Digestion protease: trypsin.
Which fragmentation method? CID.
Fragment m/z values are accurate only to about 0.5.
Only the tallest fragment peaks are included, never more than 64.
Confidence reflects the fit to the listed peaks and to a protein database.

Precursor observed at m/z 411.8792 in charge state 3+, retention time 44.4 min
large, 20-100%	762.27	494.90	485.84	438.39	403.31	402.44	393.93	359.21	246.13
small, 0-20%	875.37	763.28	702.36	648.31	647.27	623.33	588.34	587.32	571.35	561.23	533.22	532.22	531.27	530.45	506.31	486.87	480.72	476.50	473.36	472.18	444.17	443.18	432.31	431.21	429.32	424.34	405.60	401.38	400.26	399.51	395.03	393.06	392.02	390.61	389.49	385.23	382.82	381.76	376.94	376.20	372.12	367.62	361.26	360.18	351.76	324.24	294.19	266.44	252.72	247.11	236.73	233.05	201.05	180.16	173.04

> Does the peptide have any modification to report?
No, there is none to report.

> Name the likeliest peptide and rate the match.
RDPYDDLLAR 0.99

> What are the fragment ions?
- y2, 246.13
- y5^2+, 294.19
- b5^2+, 324.24
- y6^2+, 351.76
- y3, 359.21
- y3 iso1, 360.18
- b6^2+, 381.76
- y7-H2O^2+, 424.34
- b7-H2O^2+, 429.32
- b7^2+, 438.39
- y4, 472.18
- y4 iso1, 473.36
- b8-H2O^2+, 485.84
- b8^2+, 494.90
- b4, 532.22
- b4 iso1, 533.22
- y5, 587.32
- y5 iso1, 588.34
- b5, 647.27
- b5 iso1, 648.31
- y6, 702.36
- b6, 762.27
- b6 iso1, 763.28
- b7, 875.37

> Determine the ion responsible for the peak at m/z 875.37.
The signal at m/z 875.37 is annotated b7: the first 7 residues (RDPYDDL), charge 1+.